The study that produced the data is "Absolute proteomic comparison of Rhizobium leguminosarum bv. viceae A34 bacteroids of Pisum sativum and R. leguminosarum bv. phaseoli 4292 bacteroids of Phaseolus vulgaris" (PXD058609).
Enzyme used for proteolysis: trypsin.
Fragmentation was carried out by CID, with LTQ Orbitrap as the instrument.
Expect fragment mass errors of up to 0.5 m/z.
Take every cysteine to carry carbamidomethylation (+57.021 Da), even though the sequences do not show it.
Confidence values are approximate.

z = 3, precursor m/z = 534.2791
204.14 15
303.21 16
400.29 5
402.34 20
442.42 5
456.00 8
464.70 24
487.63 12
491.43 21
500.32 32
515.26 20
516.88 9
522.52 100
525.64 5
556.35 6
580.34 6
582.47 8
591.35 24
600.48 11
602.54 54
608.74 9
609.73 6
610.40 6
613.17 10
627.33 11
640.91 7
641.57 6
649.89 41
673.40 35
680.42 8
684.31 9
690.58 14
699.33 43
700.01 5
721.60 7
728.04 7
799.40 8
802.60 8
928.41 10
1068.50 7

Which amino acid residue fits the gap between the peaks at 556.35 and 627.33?
A difference of 70.98 is observed; it matches alanine (A), residue mass 71.04.

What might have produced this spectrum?
* QIAENAGDEASIVVGK, 99%

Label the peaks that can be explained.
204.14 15 y2
303.21 16 y3
400.29 5 b8(2+)
402.34 20 y4
442.42 5 b4
456.00 8 b9-H2O(2+)
464.70 24 b9(2+)
487.63 12 y10(2+)
491.43 21 b10-H2O(2+)
500.32 32 b10(2+)
515.26 20 y5
516.88 9 n/a
522.52 100 n/a
525.64 5 n/a
556.35 6 b5
580.34 6 y12(2+)
582.47 8 n/a
591.35 24 b12-H2O(2+)
600.48 11 b12(2+)
602.54 54 y6
608.74 9 n/a
609.73 6 n/a
610.40 6 b6-NH3
613.17 10 n/a
627.33 11 b6
640.91 7 b13-H2O(2+)
641.57 6 n/a
649.89 41 b13(2+)
673.40 35 y7
680.42 8 y14(2+)
684.31 9 b7
690.58 14 b14-H2O(2+)
699.33 43 b14(2+)
700.01 5 n/a
721.60 7 n/a
728.04 7 n/a
799.40 8 b8
802.60 8 y8
928.41 10 b9
1068.50 7 b11-H2O

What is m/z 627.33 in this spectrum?
That's b6 at m/z 627.33, in other words the first 6 residues (QIAENA), charge 1+.

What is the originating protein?
Chaperonin GroEL (groEL, P34939, Rhizobium leguminosarum), residues 452 to 467 (shared; other genes: 1).